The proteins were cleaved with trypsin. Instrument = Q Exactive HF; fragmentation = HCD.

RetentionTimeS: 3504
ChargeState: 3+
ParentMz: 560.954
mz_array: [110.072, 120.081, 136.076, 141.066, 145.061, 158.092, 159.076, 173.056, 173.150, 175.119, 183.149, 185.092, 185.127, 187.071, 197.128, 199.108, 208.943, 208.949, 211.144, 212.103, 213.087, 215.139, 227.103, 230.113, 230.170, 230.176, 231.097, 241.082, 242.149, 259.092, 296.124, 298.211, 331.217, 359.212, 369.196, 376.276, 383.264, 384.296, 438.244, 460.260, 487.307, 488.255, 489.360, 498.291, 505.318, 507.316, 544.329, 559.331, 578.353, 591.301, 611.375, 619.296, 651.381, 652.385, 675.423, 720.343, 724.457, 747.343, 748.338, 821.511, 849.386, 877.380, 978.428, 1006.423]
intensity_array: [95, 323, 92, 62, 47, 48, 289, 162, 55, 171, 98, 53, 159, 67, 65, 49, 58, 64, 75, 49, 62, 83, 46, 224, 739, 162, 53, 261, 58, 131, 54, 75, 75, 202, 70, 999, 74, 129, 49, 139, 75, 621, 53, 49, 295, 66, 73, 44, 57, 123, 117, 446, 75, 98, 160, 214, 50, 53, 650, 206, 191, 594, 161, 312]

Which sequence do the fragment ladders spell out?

A precursor at m/z 560.954 with charge 3+ means a neutral mass of 1679.840 Da.

y ions in order from the C-terminus, measured from water plus a proton (19.018):
y1 376.276: +357.258 = K(+229.16)
y2 505.318: +129.042 = E
y4 675.423: +170.105 = tentatively A + V, or G + L/I, order unknown
Last y ion to whole peptide (MH+): 1005.42 = a gap, not read here

Start at 1.007 (a proton) and follow the b series from the N-terminus:
b1 359.212: +358.205 = E with the terminal +229.16
b2 488.255: +129.043 = E
b3 619.296: +131.041 = M
b4 748.338: +129.042 = E
b5 877.380: +129.042 = E
b6 1006.423: +129.043 = E

These singly charged ions give only part of the sequence: (+229.16)-EEMEEE<170.105>EK(+229.16).

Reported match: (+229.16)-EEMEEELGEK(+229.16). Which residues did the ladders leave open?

LG accounts for the 170.105 gap (calc. 170.106).
Whole peptide: calculated 1679.833 Da, measured 1679.840.

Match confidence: confident, 99%
Fragment annotation:
y(1) 376.276
intact tag 230.170
b(4) 748.338
b(2) 488.255
b(5) 877.380
b(3) 619.296
b(6) 1006.423
y(2) 505.318
internal GE-CO 159.076
internal EE-H2O 241.082
a(4) 720.343
b(1) 359.212
a(5) 849.386
a(6) 978.428
y(4) 675.423
a(2) 460.260
internal EE 259.092
a(3) 591.301
a(1) 331.217
y(2)-H2O 487.307
y(3)-H2O 544.329
internal GE 187.071
internal EE-CO 231.097